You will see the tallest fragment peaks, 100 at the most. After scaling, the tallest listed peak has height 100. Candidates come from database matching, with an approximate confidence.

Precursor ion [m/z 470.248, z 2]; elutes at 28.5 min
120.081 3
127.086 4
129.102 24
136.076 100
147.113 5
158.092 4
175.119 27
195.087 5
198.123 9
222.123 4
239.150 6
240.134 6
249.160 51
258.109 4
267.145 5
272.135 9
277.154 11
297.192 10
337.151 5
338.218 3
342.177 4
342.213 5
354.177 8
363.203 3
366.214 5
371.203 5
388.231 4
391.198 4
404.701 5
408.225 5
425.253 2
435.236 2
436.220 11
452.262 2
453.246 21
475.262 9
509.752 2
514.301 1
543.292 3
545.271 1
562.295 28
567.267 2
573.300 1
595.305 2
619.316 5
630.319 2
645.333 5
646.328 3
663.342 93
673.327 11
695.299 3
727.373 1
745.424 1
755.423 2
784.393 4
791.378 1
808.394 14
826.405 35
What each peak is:
immonium Y	136.076
y1-NH3+	158.092
y1+	175.119
a2+	249.160
y2-NH3+	272.135
b2+	277.154
y3-NH3+	371.203
y3+	388.231
y7-H2O++	404.701
y4+	475.262
y5-NH3+	545.271
y5+	562.295
y6-H2O+	645.333
y6+	663.342
y7-H2O+	808.394
y7+	826.405
First choice: IYTSSVNR - 0.99
Chemical formula: C40H66N12O14 | Share of listed intensity explained: 66% | Precursor neutral mass: 938.481 Da | Residues whose order the peaks leave open: V6-N7

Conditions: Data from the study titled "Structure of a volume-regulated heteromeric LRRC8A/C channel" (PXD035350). The study's record names Homo sapiens and Mus musculus. The protease used was trypsin. Acquisition was done on Orbitrap Exploris 480.